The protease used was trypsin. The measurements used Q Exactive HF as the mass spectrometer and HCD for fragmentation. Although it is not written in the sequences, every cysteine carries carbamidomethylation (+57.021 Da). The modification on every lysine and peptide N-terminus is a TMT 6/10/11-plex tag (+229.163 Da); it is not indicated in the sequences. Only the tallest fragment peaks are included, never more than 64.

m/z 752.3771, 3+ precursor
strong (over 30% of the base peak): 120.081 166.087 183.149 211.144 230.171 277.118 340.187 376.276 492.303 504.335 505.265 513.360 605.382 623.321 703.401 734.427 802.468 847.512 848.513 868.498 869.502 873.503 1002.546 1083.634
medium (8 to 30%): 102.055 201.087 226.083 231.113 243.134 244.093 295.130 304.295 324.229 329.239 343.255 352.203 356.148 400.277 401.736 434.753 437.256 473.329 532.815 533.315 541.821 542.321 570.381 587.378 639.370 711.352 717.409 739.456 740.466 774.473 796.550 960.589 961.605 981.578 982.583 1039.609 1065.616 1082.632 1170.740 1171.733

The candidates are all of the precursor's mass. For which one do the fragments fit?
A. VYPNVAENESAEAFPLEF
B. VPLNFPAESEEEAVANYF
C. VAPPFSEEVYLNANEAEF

A = VYPNVAENESAEAFPLEF. The counts of b and y ions that match are 9 for A, 2 for B and 4 for C.

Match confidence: 99%
Marked peaks:
mz,ion
703.401,b4
120.081,immonium F
277.118,y2-18
802.468,b5
340.187,int PLE
873.503,b6
492.303,b2
505.265,y4
1002.546,b7
230.171,cleaved tag
166.087,y1
102.055,immonium E
295.130,y2
774.473,a5
329.239,b1